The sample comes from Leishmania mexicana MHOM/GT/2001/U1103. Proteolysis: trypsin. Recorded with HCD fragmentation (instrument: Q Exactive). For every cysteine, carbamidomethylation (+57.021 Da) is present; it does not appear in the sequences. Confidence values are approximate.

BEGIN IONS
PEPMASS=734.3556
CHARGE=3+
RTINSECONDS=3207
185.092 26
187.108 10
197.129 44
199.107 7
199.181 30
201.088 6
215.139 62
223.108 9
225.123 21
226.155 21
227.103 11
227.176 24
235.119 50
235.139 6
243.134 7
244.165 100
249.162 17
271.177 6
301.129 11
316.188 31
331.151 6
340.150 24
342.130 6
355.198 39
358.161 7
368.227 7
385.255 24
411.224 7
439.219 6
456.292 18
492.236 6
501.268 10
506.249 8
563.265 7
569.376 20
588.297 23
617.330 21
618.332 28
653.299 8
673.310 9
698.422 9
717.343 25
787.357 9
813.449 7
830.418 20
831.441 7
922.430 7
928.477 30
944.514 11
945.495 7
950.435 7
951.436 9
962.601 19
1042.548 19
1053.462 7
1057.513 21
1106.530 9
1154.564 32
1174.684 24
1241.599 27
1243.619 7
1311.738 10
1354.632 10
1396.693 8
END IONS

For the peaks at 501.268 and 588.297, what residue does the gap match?
It works out to 87.029, which fits serine (S) (residue mass 87.032).

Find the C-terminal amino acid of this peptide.
Lysine (K).

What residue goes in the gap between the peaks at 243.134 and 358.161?
The two peaks differ by 115.027; this matches aspartate (D), residue mass 115.027.

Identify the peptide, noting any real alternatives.
ELDVNPHYFQQIESGAEPK
Match confidence: secure

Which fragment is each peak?
y3²⁺	187.108
a2	215.139
b2-H2O	225.123
y2-H2O	226.155
b2	243.134
y2	244.165
b3-H2O	340.150
y3-H2O	355.198
b3	358.161
b4-H2O	439.219
y5	501.268
y6	588.297
internal PHYFQ	673.310
y7	717.343
y8	830.418
b8-H2O	950.435
Likely also present: RHPDYSVVLLLR (2+), giving b4 506.249, y8 962.601, y10 1174.684, y11 1311.738